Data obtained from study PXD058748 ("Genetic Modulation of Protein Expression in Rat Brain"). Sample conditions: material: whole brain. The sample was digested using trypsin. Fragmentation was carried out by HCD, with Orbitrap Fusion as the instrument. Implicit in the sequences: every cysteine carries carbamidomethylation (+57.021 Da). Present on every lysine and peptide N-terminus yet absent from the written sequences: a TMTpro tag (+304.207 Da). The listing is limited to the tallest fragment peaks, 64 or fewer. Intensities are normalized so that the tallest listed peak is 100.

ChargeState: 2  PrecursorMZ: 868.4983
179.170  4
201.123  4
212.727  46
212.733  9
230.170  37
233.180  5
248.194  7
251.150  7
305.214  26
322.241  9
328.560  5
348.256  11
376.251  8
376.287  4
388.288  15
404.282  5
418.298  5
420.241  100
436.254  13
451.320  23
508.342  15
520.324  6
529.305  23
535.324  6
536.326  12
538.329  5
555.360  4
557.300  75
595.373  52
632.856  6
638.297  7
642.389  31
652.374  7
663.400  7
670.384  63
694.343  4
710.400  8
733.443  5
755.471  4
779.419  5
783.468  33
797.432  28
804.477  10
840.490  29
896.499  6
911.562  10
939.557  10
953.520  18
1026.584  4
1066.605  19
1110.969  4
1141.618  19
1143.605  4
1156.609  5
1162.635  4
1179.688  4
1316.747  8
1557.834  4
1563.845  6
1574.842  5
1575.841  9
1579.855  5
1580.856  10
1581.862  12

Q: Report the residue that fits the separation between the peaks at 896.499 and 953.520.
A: The two peaks differ by 57.021; this matches glycine (G), residue mass 57.021.

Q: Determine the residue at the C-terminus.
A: Lysine (K)

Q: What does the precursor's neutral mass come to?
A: Take the m/z, subtract 1.00728, multiply what remains by 2, and you get 1734.982 Da.

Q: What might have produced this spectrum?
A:
1) DHLLGVSDSGK (high)

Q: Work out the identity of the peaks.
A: 251.150 (internal HL), 305.214 (intact tag), 420.241 (b1), 451.320 (y1), 508.342 (y2), 529.305 (a2), 557.300 (b2), 595.373 (y3), 642.389 (a3), 652.374 (b3-H2O), 670.384 (b3), 710.400 (y4), 755.471 (a4), 779.419 (y5-H2O), 783.468 (b4), 797.432 (y5), 840.490 (b5), 896.499 (y6), 911.562 (a6), 939.557 (b6), 953.520 (y7), 1026.584 (b7), 1066.605 (y8), 1141.618 (b8), 1179.688 (y9), 1316.747 (y10)